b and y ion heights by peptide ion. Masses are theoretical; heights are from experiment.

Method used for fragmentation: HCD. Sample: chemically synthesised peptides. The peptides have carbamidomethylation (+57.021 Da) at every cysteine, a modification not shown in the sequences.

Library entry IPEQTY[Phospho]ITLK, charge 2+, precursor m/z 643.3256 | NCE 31
147.11 → 8 [y1]
211.14 → 4 [b2]
260.20 → 5 [y2]
340.19 → 2 [b3]
361.24 → 5 [y3]
468.25 → 1 [b4]
474.33 → 2 [y4]
586.78 → 100 [y9(2+)]
717.36 → 4 [y5]
812.32 → 4 [b6]
818.41 → 10 [y6]
925.41 → 1 [b7]
946.46 → 5 [y7]
1026.45 → 2 [b8]
1075.51 → 8 [y8]
1172.56 → 6 [y9]

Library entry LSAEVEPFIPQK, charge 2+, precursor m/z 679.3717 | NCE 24
147.11 → 3 [y1]
201.12 → 12 [b2]
272.16 → 3 [b3]
275.17 → 2 [y2]
365.22 → 2 [y6(2+)]
372.22 → 100 [y3]
401.20 → 23 [b4]
479.27 → 2 [y8(2+)]
485.31 → 4 [y4]
500.27 → 16 [b5]
543.80 → 1 [y9(2+)]
579.31 → 6 [y10(2+)]
622.83 → 2 [y11(2+)]
629.31 → 17 [b6]
632.38 → 2 [y5]
729.43 → 63 [y6]
858.47 → 41 [y7]
873.44 → 5 [b8]
957.54 → 27 [y8]
986.52 → 21 [b9]
1086.58 → 11 [y9]
1157.62 → 12 [y10]
1211.63 → 1 [b11]
1244.65 → 4 [y11]

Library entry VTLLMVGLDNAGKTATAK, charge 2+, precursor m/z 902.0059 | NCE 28
147.11 → 11 [y1]
201.12 → 10 [b2]
218.15 → 6 [y2]
314.21 → 18 [b3]
319.20 → 9 [y3]
390.23 → 3 [y4]
427.29 → 29 [b4]
491.28 → 10 [y5]
545.30 → 5 [y11(2+)]
558.33 → 29 [b5]
623.34 → 10 [y13(2+)]
657.40 → 14 [b6]
676.40 → 5 [y7]
688.86 → 17 [y14(2+)]
714.42 → 3 [b7]
745.41 → 19 [y15(2+)]
747.44 → 6 [y8]
801.95 → 19 [y16(2+)]
852.47 → 4 [y17(2+)]
861.48 → 22 [y9]
976.51 → 25 [y10]
1089.59 → 19 [y11]
1146.61 → 100 [y12]
1245.68 → 46 [y13]
1376.72 → 22 [y14]
1489.80 → 4 [y15]

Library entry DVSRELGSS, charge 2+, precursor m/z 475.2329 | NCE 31
106.05 → 27 [y1]
193.08 → 16 [y2]
215.10 → 11 [b2]
458.24 → 7 [b4]
587.28 → 22 [b5]
648.33 → 11 [y6]
700.36 → 30 [b6]
735.36 → 100 [y7]
757.38 → 41 [b7]
844.42 → 23 [b8]

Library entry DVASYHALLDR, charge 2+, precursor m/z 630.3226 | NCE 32
175.12 → 50 [y1]
215.10 → 100 [b2]
286.14 → 40 [b3]
290.15 → 11 [y2]
362.71 → 69 [y6(2+)]
373.17 → 19 [b4]
403.23 → 18 [y3]
444.24 → 24 [y7(2+)]
487.76 → 47 [y8(2+)]
516.31 → 36 [y4]
523.27 → 98 [y9(2+)]
536.24 → 2 [b5]
572.81 → 20 [y10(2+)]
587.35 → 82 [y5]
673.29 → 11 [b6]
724.41 → 76 [y6]
744.33 → 9 [b7]
857.42 → 4 [b8]
887.47 → 30 [y7]
970.50 → 2 [b9]
974.51 → 42 [y8]
1045.54 → 45 [y9]
1085.53 → 4 [b10]

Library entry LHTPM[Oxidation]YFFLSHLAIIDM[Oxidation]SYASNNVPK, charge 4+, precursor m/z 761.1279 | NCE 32
147.11 → 16 [y1]
244.17 → 100 [y2]
251.15 → 77 [b2]
343.23 → 9 [y3]
352.20 → 48 [b3]
457.28 → 11 [y4]
490.25 → 25 [y9(2+)]
571.32 → 10 [y5]
658.35 → 39 [y6]
695.83 → 10 [b11(2+)]
729.39 → 62 [y7]
752.38 → 18 [b12(2+)]
787.89 → 48 [b13(2+)]
844.44 → 36 [b14(2+)]
892.45 → 18 [y8]
900.98 → 15 [b15(2+)]
958.49 → 28 [b16(2+)]
979.48 → 16 [y9]
1075.53 → 12 [b18(2+)]
1390.66 → 8 [b11]

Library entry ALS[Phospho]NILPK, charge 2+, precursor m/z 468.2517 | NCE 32
147.11 → 12 [y1]
185.13 → 15 [b2]
244.17 → 100 [y2]
352.13 → 2 [b3]
357.25 → 22 [y3]
432.73 → 3 [y7(2+)]
466.17 → 3 [b4]
470.33 → 5 [y4]
579.25 → 4 [b5]
584.38 → 6 [y5]
751.38 → 19 [y6]

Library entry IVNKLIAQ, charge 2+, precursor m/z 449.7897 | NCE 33
147.08 → 100 [y1]
213.16 → 49 [b2]
218.11 → 62 [y2]
327.20 → 14 [b3]
331.20 → 7 [y3]
444.28 → 10 [y4]
455.30 → 61 [b4]
568.38 → 79 [b5]
572.38 → 19 [y5]
681.47 → 13 [b6]
686.42 → 83 [y6]
785.49 → 37 [y7]

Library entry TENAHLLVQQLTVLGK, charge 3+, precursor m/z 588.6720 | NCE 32
147.11 → 12 [y1]
204.13 → 66 [y2]
231.10 → 36 [b2]
277.12 → 6 [b5(2+)]
317.22 → 72 [y3]
333.66 → 19 [b6(2+)]
345.14 → 5 [b3]
390.21 → 13 [b7(2+)]
416.18 → 2 [b4]
416.29 → 28 [y4]
439.74 → 9 [b8(2+)]
443.77 → 2 [y8(2+)]
503.77 → 15 [b9(2+)]
517.33 → 83 [y5]
553.24 → 30 [b5]
567.80 → 9 [b10(2+)]
624.34 → 4 [b11(2+)]
630.42 → 71 [y6]
666.32 → 67 [b6]
674.92 → 10 [y12(2+)]
710.44 → 2 [y13(2+)]
758.48 → 59 [y7]
767.46 → 11 [y14(2+)]
779.40 → 100 [b7]
831.98 → 4 [y15(2+)]
878.47 → 67 [b8]
886.54 → 30 [y8]
985.60 → 11 [y9]
1006.53 → 22 [b9]
1098.69 → 8 [y10]
1134.59 → 9 [b10]
1211.77 → 6 [y11]

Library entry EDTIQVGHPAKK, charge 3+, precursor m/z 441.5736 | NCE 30
147.11 → 28 [y1]
222.15 → 5 [y4(2+)]
245.08 → 15 [b2]
275.21 → 11 [y2]
290.68 → 11 [y5(2+)]
319.19 → 21 [y6(2+)]
346.12 → 5 [b3]
346.24 → 7 [y3]
368.73 → 44 [y7(2+)]
432.76 → 36 [y8(2+)]
443.30 → 100 [y4]
489.30 → 23 [y9(2+)]
539.82 → 15 [y10(2+)]
580.36 → 5 [y5]
597.34 → 7 [y11(2+)]
637.38 → 46 [y6]
736.45 → 33 [y7]
864.51 → 13 [y8]

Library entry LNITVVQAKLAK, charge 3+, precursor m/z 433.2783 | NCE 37
147.11 → 22 [y1]
218.15 → 19 [y2]
228.13 → 100 [b2]
329.72 → 2 [y6(2+)]
331.23 → 19 [y3]
341.22 → 21 [b3]
379.25 → 15 [y7(2+)]
459.33 → 20 [y4]
479.31 → 2 [y9(2+)]
530.37 → 34 [y5]
640.40 → 16 [b6]
658.42 → 37 [y6]
757.49 → 52 [y7]
856.56 → 12 [y8]
957.61 → 16 [y9]

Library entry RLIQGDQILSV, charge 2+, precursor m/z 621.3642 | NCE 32
118.09 → 10 [y1]
205.12 → 55 [y2]
270.19 → 2 [b2]
318.20 → 6 [y3]
342.20 → 9 [b6(2+)]
383.28 → 13 [b3]
406.22 → 15 [b7(2+)]
462.77 → 10 [b8(2+)]
511.34 → 17 [b4]
562.82 → 4 [b10(2+)]
568.36 → 4 [b5]
683.38 → 34 [b6]
811.44 → 100 [b7]
924.53 → 84 [b8]
1037.61 → 35 [b9]
1124.64 → 3 [b10]

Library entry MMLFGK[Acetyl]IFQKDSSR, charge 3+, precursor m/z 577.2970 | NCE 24
263.09 → 20 [b2]
349.18 → 2 [y3]
376.17 → 7 [b3]
434.22 → 1 [y7(2+)]
490.76 → 1 [y8(2+)]
575.81 → 3 [y9(2+)]
592.30 → 1 [y5]
604.33 → 33 [y10(2+)]
677.86 → 64 [y11(2+)]
734.40 → 100 [y12(2+)]
799.92 → 27 [y13(2+)]
867.43 → 3 [y7]
980.52 → 2 [y8]

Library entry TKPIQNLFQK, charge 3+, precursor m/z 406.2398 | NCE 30
147.11 → 41 [y1]
230.15 → 36 [b2]
275.17 → 31 [y2]
284.68 → 6 [b5(2+)]
341.70 → 2 [b6(2+)]
389.22 → 2 [y6(2+)]
422.24 → 100 [y3]
440.29 → 8 [b4]
494.28 → 11 [y8(2+)]
535.32 → 30 [y4]
558.33 → 2 [y9(2+)]
568.35 → 9 [b5]
649.37 → 48 [y5]
682.39 → 13 [b6]
777.43 → 12 [y6]
890.51 → 6 [y7]